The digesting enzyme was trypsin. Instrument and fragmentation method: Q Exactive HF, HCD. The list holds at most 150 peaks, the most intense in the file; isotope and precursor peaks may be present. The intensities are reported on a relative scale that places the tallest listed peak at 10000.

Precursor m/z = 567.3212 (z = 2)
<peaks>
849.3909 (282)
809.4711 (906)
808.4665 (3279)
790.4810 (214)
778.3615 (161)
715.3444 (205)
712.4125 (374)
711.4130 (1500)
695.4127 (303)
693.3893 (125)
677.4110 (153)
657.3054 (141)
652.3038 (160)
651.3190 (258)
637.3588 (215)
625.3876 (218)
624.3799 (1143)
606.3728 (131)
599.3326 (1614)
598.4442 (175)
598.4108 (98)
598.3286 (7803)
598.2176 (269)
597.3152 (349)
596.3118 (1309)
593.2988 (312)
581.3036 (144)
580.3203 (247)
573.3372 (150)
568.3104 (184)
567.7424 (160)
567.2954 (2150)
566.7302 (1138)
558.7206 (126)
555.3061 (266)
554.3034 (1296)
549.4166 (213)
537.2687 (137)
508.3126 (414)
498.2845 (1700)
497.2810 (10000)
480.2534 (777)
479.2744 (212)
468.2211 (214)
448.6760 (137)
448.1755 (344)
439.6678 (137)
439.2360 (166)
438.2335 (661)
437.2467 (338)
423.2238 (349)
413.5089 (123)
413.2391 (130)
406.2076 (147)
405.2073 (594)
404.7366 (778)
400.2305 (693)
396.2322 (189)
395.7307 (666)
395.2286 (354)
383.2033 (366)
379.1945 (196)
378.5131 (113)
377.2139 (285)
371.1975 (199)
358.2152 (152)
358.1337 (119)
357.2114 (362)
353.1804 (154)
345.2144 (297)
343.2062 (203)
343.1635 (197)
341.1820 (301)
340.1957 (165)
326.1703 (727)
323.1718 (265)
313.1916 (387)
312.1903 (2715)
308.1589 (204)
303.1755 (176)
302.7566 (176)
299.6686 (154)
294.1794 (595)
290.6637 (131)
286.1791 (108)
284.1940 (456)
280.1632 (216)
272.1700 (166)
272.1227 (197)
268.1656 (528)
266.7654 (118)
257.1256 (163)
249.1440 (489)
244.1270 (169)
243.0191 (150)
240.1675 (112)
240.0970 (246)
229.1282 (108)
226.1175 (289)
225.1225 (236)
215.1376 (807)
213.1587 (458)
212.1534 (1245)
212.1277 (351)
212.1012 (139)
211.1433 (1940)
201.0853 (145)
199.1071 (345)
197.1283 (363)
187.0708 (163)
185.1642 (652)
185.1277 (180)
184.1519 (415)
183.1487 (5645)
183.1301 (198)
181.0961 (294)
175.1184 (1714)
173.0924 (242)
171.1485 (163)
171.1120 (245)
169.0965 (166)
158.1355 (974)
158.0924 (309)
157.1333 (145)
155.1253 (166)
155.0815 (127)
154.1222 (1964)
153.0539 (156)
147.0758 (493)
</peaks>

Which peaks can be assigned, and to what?
y1-NH3: 158.0924
internal-TP-CO: 171.1120
y1: 175.1184
internal-TP-H2O: 181.0961
internal-PI-CO: 183.1487
internal-PI-CO iso1: 184.1519
a2: 197.1283
internal-TP: 199.1071
internal-PI: 211.1433
internal-LT: 215.1376
b2: 225.1225
internal-PQ: 226.1175
y5-H2O(2+): 290.6637
internal-LTP-H2O: 294.1794
y5(2+): 299.6686
y2: 303.1755
b3-H2O: 308.1589
internal-LTP: 312.1903
internal-LTP iso1: 313.1916
internal-PPQ: 323.1718
b3: 326.1703
y3-NH3: 383.2033
a4: 395.2286
y7-H2O(2+): 395.7307
y7-H2O(2+) iso1: 396.2322
y3: 400.2305
y7(2+): 404.7366
internal-TPIT: 413.2391
b4: 423.2238
y4-H2O: 479.2744
y4-NH3: 480.2534
y4: 497.2810
y4 iso1: 498.2845
y5-H2O: 580.3203
y5-NH3: 581.3036
y5: 598.3286
y5 iso1: 599.3326
b6: 637.3588
y6: 711.4130
y6 iso1: 712.4125
y7: 808.4665
y7 iso1: 809.4711

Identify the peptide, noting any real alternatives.
[Gln->pyro-Glu]-QLTPITPPQR
Confidence: 99%

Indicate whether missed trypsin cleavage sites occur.
Missed cleavages: none.

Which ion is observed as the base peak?
The ion y4 accounts for m/z 497.2810: the last 4 residues (PPQR), charge 1+.